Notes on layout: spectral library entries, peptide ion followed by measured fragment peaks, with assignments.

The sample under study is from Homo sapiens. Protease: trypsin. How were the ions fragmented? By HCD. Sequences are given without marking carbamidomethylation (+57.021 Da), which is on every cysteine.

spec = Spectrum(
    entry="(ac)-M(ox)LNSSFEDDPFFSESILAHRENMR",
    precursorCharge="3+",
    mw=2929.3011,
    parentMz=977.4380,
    mass_to_charge=[190.036,190.053,202.081,228.133,303.135,315.165,366.059,417.178,495.103,504.211,594.171,613.824,721.857,795.393,826.503,861.436,908.418,908.934,917.455,950.434,974.511,974.971,1032.486,1087.997,1097.004,1098.520,1160.582,1170.533,1205.543,1214.062,1247.622,1248.607,1257.581,1258.061,1306.073,1314.594,1360.700,1371.131,1371.612,1921.828],
    intensity=[2.8,51.2,2.8,3.2,3.4,3.7,7.5,7.7,12.9,8.3,10.4,7.9,2.9,3.5,2.9,2.8,6.9,3.1,100.0,6.0,6.3,25.3,19.0,3.7,23.0,2.7,7.3,22.8,2.5,18.8,17.0,9.2,18.0,20.2,6.7,10.6,10.2,6.4,8.0,2.5],
    annotation=["","b1","internal-NS","internal-LN","b2","internal-LNS","","b3","","b4","","y10 2+","y12 2+","y13 2+","","","","y15-NH3 2+","y15 2+","","","y16 2+","y17 2+","y18-H2O 2+","y18 2+","","","y19 2+","y20-NH3 2+","y20 2+","","","y21 2+","","y22-NH3 2+","y22 2+","","y23 2+","",""]
)
Confidence in the match: 0.99